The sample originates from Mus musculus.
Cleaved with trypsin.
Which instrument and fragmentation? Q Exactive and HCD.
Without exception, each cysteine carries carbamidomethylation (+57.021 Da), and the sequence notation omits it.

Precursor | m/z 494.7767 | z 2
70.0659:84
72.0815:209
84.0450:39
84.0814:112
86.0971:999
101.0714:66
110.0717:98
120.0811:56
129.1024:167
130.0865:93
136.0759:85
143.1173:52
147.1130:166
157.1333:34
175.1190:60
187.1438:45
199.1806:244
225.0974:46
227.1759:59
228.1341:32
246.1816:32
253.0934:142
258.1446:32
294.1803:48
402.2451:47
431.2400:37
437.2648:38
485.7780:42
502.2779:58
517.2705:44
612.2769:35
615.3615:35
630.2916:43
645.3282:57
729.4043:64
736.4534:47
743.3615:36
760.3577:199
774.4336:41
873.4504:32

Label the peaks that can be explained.
147.1130 y1 | 246.1816 y2 | 736.4534 y6 | 437.2648 y7^2 | 253.0934 b2 | 630.2916 b5 | 743.3615 b6 | 129.1024 y1-18 | 130.0865 y1-17 | 612.2769 b5-18 | 225.0974 a2 | 485.7780 prec-18^2 | 199.1806 internal-LI-28 | 227.1759 internal-LI | 72.0815 immonium V | 84.0814 immonium K-17 | 86.0971 immonium L/I | 110.0717 immonium H | 136.0759 immonium Y

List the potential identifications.
DHYTLIVK
Estimated probability: 99%
Looks chimeric with: SGLNIAHFK (2+), giving 258.1446 b3 | 294.1803 y2 | 431.2400 y3 | 502.2779 y4 | 615.3615 y5 | 729.4043 y6